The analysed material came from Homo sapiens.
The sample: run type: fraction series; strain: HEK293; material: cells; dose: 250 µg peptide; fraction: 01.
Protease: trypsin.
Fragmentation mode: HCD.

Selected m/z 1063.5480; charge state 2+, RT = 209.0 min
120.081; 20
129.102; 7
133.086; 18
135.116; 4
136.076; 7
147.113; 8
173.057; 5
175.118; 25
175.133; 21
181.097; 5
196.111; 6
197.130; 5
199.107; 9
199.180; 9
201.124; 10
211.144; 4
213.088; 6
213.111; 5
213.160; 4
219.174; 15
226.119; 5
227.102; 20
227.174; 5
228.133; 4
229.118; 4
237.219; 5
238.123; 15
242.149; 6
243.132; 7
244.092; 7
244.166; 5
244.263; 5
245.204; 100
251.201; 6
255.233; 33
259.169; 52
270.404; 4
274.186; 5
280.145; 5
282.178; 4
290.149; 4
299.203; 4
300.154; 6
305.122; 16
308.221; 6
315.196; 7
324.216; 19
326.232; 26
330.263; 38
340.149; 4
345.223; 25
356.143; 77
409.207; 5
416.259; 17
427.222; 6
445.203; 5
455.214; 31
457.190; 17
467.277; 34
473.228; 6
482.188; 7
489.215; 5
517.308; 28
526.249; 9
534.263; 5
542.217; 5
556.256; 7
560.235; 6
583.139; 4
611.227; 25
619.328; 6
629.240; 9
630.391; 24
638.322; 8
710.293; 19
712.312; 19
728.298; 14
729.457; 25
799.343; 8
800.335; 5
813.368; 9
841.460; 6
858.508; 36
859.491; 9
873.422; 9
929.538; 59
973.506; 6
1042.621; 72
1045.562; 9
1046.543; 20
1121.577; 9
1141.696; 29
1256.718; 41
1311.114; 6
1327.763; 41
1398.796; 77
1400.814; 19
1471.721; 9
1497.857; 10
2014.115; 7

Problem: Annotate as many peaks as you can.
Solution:
175.12	y1+
274.19	y2+
345.22	y3+
416.26	y4+
517.31	y5+
630.39	y6+
729.46	y7+
858.51	y8+
929.54	y9+
1042.62	y10+
1141.70	y11+
1256.72	y12+
1327.76	y13+
1398.80	y14+
1497.86	y15+
173.06	b1+
629.24	b5+
799.34	b7+
482.19	b4-H2O+
611.23	b5-H2O+
710.29	b6-H2O+
242.15	int(VAA)
300.15	int(EVA)
356.14	int(PEE)
455.21	int(PEEV)
457.19	int(TPEE)
526.25	int(PEEVA)

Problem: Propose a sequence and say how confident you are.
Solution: [Carbamyl]-ETPEEVAADVLAEVITAAVR
Confidence in the match: confident, 99%

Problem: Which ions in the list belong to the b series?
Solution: b1, b5 and b7.